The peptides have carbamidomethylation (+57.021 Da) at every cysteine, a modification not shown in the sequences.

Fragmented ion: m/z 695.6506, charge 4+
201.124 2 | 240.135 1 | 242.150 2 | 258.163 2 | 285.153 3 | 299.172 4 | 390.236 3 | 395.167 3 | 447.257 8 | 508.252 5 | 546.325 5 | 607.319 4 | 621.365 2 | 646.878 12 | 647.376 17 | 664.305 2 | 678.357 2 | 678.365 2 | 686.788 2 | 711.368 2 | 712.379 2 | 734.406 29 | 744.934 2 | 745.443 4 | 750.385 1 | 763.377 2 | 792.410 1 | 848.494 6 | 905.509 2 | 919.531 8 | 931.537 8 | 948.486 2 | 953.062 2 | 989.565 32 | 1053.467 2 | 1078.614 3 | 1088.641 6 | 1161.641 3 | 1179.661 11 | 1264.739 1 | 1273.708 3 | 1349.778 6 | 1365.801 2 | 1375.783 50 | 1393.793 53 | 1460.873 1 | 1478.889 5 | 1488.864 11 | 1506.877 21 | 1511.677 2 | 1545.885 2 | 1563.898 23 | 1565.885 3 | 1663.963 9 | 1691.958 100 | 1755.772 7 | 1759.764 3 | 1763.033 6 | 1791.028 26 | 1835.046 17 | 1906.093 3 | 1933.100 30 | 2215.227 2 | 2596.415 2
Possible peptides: {"RRPVVNLGGETLTIGQVAAISTVGGSVK": "secure"}
Molecular formula: C120H211N37O38 | Monoisotopic mass: 2778.5716 Da | Error: +0.6 ppm | Backbone bonds with an ion: 15 of 27 | Neutral mass: 2778.573 Da | Stretches of unproven order: R1-E10, G25-K28
Fragment ions: 390.236 is y4, 447.257 is y5, 546.325 is y6, 647.376 is y7, 734.406 is y8, 989.565 is y11, 1088.641 is y12, 1273.708 is y14, 1078.614 is b10, 1179.661 is b11, 646.878 is b12 2+, 1393.793 is b13, 1506.877 is b14, 1563.898 is b15, 1691.958 is b16, 1791.028 is b17, 931.537 is b18 2+, 621.365 is b18 3+, 1933.100 is b19, 1161.641 is b11-H2O, 1375.783 is b13-H2O, 1488.864 is b14-H2O, 744.934 is b14-H2O 2+, 1545.885 is b15-H2O, 1365.801 is a13, 1478.889 is a14, 1663.963 is a16, 1763.033 is a17, 201.124 is int(IS), 242.150 is int(VAA), 299.172 is int(IGQ)

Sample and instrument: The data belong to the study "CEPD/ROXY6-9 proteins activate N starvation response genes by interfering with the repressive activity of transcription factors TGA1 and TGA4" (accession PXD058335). Taxonomy: Arabidopsis thaliana. Recorded for this sample: strain: Col-0; material: root; treatment: biotin 150 µM, 1 h; extract: streptavidin pull-down of biotinylated proteins. Enzyme used for proteolysis: trypsin. Instrument = Q Exactive HF. Fragment m/z values are singly charged equivalents where a charge could be assigned, and as recorded otherwise.